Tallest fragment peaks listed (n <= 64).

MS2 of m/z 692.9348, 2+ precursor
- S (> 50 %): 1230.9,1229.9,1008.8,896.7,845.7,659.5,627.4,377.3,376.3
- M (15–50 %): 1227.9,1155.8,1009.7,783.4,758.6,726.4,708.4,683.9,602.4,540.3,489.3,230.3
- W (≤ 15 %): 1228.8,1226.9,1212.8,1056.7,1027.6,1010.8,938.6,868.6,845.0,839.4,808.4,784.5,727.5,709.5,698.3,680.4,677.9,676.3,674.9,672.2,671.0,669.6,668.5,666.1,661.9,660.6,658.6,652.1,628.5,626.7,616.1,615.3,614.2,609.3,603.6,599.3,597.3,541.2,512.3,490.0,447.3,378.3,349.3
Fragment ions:
* 376.3 = y1 +K[+229.1629]
* 489.3 = y2 +L
* 602.4 = y3 +L
* 659.5 = y4 +G
* 758.6 = y5 +V
* 845.7 = y6 +S
* 1008.8 = y7 +Y
* 377.3 = b1 +[+229.1629]-F
* 540.3 = b2 +Y
* 627.4 = b3 +S
* 726.4 = b4 +V
* 783.4 = b5 +G
* 896.7 = b6 +L
* 609.3 = b3-18
* 708.4 = b4-18
* 349.3 = a1
* 512.3 = a2
* 599.3 = a3
* 868.6 = a6
* 683.9 = precursor-18^2
* 378.3 = b1 isotope
* 541.2 = b2 isotope
* 603.6 = y3 isotope
* 628.5 = b3 isotope
* 660.6 = y4 isotope
* 709.5 = b4-18 isotope
* 727.5 = b4 isotope
* 784.5 = b5 isotope
What it could be:
- [+229.1629]-FYSVGLLK[+229.1629] (confidence 0.99)
Molecular formula: C62[13C]8H111N11[15N]2O15
Error: +1.4 ppm
Organism: Paratrimastix pyriformis
Measured neutral mass: 1383.855 Da

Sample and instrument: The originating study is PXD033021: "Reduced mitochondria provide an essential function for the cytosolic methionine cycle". Sample source (organism): Paratrimastix pyriformis. Experimental condition: material: cells; tmt channels: differential centrifugation subcellular fractions (LOPIT). Protease: trypsin. Acquisition details: instrument Orbitrap Fusion, fragmentation CID. The fragment scans are low resolution (about ±0.5 m/z).